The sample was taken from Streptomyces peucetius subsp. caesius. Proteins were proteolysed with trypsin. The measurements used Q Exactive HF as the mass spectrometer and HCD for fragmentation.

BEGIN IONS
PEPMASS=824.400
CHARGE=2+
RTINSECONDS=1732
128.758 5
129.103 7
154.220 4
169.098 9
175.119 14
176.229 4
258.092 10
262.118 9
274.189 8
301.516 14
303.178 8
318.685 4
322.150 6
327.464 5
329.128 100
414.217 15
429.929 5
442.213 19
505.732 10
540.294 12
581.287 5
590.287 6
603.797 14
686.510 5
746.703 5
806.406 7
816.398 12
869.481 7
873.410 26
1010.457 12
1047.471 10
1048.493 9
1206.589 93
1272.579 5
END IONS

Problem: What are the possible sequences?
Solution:
  C[Carbamidomethyl]PAIPVHGPEGTEQR [99%]

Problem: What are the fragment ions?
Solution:
169.098	int(PA)
175.119	y1
258.092	b2
303.178	y2
329.128	b3
414.217	y3-H2O
442.213	b4
505.732	y9(2+)
590.287	y5
603.797	y11(2+)
816.398	y7
873.410	y8
1010.457	y9
1206.589	y11

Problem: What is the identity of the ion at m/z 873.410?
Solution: m/z 873.410 represents y8, namely the last 8 residues (GPEGTEQR), charge 1+.

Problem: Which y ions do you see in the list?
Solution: y1, y2, y5, y7, y8, y9 and y11.

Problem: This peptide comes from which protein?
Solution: MBL fold metallo-hydrolase (OGH68_13185, A0ABY6I5Q9), residues 84 to 98.

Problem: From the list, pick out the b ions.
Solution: b2, b3 and b4.